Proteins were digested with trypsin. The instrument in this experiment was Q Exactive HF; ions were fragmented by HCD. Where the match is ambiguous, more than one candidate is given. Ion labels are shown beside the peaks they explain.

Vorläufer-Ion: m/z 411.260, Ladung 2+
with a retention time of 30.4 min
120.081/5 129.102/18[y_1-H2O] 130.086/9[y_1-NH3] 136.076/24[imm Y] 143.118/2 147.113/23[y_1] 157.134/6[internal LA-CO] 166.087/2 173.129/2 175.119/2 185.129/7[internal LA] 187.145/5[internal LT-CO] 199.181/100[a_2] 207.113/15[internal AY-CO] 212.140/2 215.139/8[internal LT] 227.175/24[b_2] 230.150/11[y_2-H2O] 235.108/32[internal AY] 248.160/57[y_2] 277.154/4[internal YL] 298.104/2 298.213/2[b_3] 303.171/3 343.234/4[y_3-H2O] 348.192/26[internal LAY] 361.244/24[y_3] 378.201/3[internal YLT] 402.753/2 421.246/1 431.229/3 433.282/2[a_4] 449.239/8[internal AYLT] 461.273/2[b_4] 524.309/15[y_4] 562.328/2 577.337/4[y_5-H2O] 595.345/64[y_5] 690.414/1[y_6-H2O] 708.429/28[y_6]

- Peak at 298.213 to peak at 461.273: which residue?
  A difference of 163.060 is observed; it matches tyrosine (Y), residue mass 163.063.

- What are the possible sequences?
  LLAYLTK
Est. probability: 98%